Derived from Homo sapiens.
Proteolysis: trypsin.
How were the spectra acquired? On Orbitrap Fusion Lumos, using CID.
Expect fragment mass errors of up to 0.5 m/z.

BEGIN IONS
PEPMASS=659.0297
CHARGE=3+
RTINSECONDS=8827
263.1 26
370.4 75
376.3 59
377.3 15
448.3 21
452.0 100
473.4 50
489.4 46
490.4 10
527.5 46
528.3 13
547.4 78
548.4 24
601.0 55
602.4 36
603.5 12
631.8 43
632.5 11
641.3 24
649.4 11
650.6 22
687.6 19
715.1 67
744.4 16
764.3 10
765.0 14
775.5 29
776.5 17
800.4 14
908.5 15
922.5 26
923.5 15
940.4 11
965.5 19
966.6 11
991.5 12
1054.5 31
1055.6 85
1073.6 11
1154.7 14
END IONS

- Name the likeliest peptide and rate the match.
  (+229.16)-FAVLDFC(+47.98)YHLLK(+229.16) [90%]

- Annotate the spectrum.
  370.4 y4^2 | 376.3 y1 | 448.3 b2 | 452.0 y5^2 | 489.4 y2 | 490.4 y2+i | 527.5 y6^2 | 547.4 b3 | 548.4 b3+i | 601.0 y7^2 | 602.4 y3 | 603.5 y3+i | 649.4 y8-H2O^2 | 687.6 b9^2 | 715.1 y9^2 | 764.3 y10^2 | 775.5 b5 | 776.5 b5+i | 800.4 b11^2 or y11^2 | 922.5 b6 | 923.5 b6+i | 1055.6 b7-H2O | 1073.6 b7